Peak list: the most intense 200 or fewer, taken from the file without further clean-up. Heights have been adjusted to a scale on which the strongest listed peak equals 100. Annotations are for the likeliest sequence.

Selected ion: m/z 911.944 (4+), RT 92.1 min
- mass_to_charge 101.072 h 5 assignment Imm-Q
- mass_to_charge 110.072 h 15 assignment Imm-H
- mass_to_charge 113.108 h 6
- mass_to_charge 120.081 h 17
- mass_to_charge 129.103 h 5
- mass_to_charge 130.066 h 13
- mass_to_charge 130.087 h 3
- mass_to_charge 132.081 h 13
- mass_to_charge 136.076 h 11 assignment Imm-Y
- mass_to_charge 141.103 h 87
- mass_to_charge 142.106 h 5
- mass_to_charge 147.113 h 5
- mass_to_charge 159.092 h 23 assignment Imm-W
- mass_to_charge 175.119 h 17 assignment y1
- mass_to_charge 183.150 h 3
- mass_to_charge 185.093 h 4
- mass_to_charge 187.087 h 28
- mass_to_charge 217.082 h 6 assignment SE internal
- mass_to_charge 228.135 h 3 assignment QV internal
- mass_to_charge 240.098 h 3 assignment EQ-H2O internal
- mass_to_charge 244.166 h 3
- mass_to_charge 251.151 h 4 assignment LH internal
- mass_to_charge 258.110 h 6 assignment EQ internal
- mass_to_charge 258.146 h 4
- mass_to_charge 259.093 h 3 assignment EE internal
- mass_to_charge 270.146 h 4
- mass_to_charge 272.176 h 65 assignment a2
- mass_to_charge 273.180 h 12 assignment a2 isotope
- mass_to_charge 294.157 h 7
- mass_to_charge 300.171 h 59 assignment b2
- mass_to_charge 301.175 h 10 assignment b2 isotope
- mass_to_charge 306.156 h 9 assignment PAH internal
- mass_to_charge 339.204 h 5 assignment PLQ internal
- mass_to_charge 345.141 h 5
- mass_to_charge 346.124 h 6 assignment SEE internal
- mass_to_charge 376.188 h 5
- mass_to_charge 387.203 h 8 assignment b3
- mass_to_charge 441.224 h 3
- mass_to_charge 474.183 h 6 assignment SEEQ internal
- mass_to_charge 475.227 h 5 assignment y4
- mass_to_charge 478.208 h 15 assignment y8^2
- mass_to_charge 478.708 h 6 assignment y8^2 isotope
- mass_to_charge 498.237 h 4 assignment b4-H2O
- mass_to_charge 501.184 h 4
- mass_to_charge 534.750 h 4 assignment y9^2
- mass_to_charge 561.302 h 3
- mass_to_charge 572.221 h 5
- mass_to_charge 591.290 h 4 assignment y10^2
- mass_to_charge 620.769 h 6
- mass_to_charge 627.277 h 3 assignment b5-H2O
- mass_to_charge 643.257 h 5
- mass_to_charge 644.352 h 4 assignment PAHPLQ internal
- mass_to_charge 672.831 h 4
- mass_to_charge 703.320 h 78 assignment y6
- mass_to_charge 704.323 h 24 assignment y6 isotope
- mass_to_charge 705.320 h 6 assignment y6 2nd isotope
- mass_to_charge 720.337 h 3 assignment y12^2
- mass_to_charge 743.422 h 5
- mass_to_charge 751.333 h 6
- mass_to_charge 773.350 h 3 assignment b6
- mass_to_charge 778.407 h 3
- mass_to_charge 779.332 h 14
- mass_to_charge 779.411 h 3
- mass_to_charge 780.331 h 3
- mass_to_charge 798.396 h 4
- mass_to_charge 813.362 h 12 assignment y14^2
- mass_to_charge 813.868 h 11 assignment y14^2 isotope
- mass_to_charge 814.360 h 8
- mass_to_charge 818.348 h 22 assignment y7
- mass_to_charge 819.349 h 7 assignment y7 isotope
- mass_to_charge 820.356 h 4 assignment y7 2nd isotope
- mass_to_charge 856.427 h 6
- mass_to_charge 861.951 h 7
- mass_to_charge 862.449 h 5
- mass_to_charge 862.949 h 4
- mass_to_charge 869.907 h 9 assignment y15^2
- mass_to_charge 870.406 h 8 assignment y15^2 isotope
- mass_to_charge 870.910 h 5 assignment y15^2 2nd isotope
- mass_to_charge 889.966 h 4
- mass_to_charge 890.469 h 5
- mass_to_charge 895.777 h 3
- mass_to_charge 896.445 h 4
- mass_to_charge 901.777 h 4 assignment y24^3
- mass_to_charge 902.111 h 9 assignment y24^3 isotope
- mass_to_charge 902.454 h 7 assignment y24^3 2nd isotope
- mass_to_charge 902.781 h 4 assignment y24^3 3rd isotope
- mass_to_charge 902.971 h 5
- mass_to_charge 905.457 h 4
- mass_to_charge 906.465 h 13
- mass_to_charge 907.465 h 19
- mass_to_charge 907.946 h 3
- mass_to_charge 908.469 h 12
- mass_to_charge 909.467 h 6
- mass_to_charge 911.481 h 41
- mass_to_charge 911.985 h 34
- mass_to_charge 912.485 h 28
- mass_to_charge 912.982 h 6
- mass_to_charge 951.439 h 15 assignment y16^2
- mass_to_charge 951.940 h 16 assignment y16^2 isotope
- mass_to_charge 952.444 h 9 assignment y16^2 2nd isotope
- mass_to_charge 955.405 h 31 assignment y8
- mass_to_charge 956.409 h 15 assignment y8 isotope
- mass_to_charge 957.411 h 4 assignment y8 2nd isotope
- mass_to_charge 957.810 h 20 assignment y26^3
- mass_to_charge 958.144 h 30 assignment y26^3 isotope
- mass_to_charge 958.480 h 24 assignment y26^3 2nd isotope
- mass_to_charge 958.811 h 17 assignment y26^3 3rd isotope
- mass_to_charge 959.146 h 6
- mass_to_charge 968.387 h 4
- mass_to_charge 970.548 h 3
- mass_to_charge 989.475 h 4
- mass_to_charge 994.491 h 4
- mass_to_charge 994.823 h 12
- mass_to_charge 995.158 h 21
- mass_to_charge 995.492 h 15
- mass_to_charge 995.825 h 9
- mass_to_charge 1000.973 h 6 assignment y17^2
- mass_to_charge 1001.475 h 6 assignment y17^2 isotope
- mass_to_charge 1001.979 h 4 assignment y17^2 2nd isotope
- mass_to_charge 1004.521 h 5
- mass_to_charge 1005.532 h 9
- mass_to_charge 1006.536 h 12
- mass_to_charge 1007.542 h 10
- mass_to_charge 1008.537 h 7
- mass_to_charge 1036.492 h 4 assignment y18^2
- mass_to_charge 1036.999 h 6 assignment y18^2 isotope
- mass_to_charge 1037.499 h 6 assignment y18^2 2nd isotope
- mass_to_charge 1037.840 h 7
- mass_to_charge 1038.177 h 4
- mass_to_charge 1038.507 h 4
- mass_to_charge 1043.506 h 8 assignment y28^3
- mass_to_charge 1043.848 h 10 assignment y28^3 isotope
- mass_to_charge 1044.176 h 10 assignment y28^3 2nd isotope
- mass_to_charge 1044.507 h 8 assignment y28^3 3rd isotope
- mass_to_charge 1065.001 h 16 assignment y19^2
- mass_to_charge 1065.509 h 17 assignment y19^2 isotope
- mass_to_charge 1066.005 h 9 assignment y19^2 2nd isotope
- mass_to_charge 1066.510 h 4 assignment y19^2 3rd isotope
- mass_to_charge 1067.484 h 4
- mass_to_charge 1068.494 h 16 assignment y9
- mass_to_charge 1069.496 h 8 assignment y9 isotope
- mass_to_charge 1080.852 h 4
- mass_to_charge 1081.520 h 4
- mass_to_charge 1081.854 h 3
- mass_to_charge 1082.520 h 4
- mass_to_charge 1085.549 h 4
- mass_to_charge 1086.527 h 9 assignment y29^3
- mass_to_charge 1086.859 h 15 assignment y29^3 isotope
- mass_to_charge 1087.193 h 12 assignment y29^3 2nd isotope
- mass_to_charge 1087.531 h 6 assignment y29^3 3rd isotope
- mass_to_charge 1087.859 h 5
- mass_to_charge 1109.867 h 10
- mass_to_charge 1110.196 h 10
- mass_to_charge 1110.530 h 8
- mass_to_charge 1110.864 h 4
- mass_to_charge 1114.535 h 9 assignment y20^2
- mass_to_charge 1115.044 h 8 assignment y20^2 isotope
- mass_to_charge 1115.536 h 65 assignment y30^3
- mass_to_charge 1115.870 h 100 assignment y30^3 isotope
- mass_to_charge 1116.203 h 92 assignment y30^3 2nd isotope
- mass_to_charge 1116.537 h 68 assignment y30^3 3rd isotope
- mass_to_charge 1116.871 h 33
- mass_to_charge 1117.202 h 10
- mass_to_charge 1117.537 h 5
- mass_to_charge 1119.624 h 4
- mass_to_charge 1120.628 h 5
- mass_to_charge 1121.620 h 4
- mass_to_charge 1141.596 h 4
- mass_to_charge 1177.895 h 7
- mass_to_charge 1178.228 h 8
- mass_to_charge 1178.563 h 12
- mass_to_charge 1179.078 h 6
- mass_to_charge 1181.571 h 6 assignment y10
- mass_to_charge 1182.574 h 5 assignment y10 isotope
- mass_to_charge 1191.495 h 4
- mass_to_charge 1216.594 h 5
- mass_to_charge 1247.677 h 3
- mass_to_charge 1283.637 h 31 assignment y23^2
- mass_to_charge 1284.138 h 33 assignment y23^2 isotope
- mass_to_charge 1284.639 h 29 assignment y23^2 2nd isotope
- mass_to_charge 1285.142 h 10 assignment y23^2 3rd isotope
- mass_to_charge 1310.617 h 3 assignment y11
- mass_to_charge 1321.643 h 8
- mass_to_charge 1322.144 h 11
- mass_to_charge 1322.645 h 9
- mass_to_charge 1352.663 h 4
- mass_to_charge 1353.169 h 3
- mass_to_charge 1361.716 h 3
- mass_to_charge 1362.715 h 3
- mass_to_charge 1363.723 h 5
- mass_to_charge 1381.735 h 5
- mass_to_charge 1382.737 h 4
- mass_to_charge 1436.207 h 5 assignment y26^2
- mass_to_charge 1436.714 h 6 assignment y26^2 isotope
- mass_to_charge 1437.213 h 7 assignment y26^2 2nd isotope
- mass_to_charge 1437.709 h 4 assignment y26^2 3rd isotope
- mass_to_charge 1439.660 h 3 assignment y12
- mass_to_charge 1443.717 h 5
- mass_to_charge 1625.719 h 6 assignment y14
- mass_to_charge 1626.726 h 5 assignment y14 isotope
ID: LWSEEQPAHPLQVGAVYLGEEELLHDPMGQDR picked at isotope +1, high
PTMs: none
Formula: C161H243N43O52S
Intensity explained: 62%
Cleavages seen: 22 of 31
Protein match: Thioredoxin domain-containing protein 15 (TXNDC15, Q96J42)
Location: 42-73
Taxon: Homo sapiens
Order not shown by the fragments: L1-W2, E5-Q6, P7-A8, P10-Q12, G19-E20, P27-M28, G29-D31

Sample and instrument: Taxon: Homo sapiens. Protease for the digest: trypsin. Fragmented using HCD.